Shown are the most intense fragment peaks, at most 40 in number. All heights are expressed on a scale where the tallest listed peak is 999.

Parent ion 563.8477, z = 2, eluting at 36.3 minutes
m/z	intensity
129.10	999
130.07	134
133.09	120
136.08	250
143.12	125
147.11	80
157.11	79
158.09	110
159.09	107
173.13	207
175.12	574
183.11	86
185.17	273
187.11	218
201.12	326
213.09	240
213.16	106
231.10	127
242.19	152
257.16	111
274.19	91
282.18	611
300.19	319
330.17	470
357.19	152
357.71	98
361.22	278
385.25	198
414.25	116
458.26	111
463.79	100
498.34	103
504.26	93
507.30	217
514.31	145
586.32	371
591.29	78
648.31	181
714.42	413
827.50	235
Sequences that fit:
1. LSVLKGAKPDV (very strong)
Calculated monoisotopic mass: 1125.6758 Da; Mass error: +4.5 ppm; Intensity explained: 54%; Organism: Homo sapiens; Observed mass: 1125.681 Da; Residues whose order the peaks leave open: G6-A7, P9-V11
Peak labels: 330.17 is y3, 458.26 is y4, 586.32 is y6, 714.42 is y7, 357.71 is y7(2+), 827.50 is y8, 414.25 is y8(2+), 463.79 is y9(2+), 507.30 is y10(2+), 201.12 is b2, 300.19 is b3, 183.11 is b2-18, 282.18 is b3-18, 173.13 is a2, 185.17 is internal-VL-28, 187.11 is internal-SV, 213.09 is internal-PD, 213.16 is internal-VL, 242.19 is internal-LK, 257.16 is internal-KGA

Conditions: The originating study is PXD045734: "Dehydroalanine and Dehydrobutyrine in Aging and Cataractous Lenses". Species sampled: Homo sapiens. The sample: material: lens fiber cells; extract: urea-insoluble fraction; lens region: inner nucleus. The digesting enzyme was trypsin. Mass spectrometer: Q Exactive. Fragmentation method: HCD.